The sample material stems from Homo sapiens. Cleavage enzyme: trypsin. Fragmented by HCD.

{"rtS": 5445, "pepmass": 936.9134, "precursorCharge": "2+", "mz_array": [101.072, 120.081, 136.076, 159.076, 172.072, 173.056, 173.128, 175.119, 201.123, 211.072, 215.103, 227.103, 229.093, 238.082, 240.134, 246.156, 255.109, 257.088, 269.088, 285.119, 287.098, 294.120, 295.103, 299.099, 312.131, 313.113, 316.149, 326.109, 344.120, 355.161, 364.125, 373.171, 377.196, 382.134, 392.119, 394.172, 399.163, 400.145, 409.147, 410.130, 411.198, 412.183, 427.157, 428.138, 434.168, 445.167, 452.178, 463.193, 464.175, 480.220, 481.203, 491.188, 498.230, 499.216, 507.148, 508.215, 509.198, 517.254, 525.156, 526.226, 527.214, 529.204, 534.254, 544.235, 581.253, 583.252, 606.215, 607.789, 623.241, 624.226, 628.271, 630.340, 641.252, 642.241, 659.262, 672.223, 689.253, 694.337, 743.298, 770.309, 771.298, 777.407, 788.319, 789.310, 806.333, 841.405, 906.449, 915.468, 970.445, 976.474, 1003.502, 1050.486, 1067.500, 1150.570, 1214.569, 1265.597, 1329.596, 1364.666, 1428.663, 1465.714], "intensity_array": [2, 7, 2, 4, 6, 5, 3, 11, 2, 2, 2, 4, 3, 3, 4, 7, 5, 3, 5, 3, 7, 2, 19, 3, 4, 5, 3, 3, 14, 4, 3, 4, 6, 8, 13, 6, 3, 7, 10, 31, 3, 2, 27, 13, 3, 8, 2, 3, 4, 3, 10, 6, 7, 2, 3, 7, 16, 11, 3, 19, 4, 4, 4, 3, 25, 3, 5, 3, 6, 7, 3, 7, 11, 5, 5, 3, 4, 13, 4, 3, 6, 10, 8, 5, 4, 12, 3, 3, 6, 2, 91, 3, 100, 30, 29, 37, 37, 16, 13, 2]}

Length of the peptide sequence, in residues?
It has 17 residues.

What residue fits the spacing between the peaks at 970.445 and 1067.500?
For a gap of 97.055, the match is proline (P), with residue mass 97.053.

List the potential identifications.
DGNGTVDFPEFLGM(+15.99)MAR (probable)

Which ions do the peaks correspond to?
1067.500: y9, 1003.502: y9-CH4SO, 1265.597: y11-CH4SO, 1329.596: y11, 1150.570: y10-CH4SO, 1214.569: y10, 427.157: b5-H2O, 581.253: y5, 526.226: b6-H2O, 1364.666: y12-CH4SO, 344.120: b4, 428.138: b5-NH3, 1428.663: y12, 694.337: y6, 841.405: y7, 175.119: y1, 517.254: y5-CH4SO, 641.252: b7-H2O, 777.407: y7-CH4SO, 445.167: b5, 788.319: b8-H2O, 287.098: b3, 246.156: y2, 120.081: immonium F, 630.340: y6-CH4SO, 970.445: y8, 172.072: int(GN), 377.196: y3, 789.310: b8-NH3, 659.262: b7, 269.088: b3-H2O, 173.056: b2, 642.241: b7-NH3, 534.254: y9 2+, 373.171: int(GTVD), 227.103: int(PE), 159.076: int(GT), 806.333: b8, 527.214: b6-NH3, 906.449: y8-CH4SO, 326.109: b4-H2O, 173.128: int(TV-CO), 607.789: y10 2+, 316.149: int(TVD), 544.235: b6, 229.093: int(GNG), 215.103: int(VD), 201.123: int(TV), 1465.714: y13-CH4SO